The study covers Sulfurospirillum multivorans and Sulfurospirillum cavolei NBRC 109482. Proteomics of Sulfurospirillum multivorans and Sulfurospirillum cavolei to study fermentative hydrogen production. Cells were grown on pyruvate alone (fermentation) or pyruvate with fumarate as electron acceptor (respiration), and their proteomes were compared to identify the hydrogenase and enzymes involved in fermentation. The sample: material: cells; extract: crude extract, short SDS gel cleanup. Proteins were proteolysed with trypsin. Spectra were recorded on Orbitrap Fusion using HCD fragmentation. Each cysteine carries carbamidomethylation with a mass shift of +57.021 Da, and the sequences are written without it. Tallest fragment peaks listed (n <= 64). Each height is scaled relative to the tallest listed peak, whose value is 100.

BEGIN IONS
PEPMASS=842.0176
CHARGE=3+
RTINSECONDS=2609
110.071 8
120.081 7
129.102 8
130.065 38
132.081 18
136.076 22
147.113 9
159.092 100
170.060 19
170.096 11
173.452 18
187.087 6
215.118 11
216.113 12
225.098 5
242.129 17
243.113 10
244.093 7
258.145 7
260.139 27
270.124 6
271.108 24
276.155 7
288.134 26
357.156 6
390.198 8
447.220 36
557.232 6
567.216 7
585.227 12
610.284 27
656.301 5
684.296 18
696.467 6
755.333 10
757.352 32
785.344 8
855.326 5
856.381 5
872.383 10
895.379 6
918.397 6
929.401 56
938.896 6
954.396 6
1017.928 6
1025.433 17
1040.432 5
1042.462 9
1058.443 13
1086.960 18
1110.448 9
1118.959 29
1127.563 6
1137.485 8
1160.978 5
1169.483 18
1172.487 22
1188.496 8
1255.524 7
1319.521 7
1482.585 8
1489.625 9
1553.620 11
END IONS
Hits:
1) WTSDSASHVAYM[+15.9949]NEGDFYGNEK (0.99)
Mass error: +1.0 ppm; Matched intensity: 66%; Bond coverage: 18 of 21; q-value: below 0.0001; Precursor neutral mass: 2523.031 Da; Order not fixed by the main ion series: S3-D4, S5-A6, H8-V9
Peak annotations: 159.092 -> immonium W | 929.401 -> y8 | 447.220 -> y4 | 757.352 -> y6 | 1118.959 -> y20^2+ | 610.284 -> y5 | 260.139 -> a2 | 288.134 -> b2 | 1172.487 -> y10 | 136.076 -> immonium Y | 1169.483 -> y21^2+ | 1086.960 -> y20-CH4SO^2+ | 1058.443 -> y9 | 1553.620 -> y13 | 872.383 -> y7 | 147.113 -> y1 | 1110.448 -> y20-NH3^2+ | 1042.462 -> b10 | 1489.625 -> y13-CH4SO | 129.102 -> y1-H2O | 110.071 -> immonium H | 390.198 -> y3 | 1137.485 -> y21-CH4SO^2+ | 1482.585 -> y12 | 244.093 -> internal NE | 120.081 -> immonium F | 258.145 -> y2-H2O | 1255.524 -> y11-CH4SO | 276.155 -> y2 | 1319.521 -> y11 | 1017.928 -> y18^2+ | 357.156 -> b3-H2O | 270.124 -> b2-H2O | 938.896 -> y16^2+ | 895.379 -> y15^2+ | 1040.432 -> y9-H2O | 1160.978 -> y21-NH3^2+ | 225.098 -> internal SH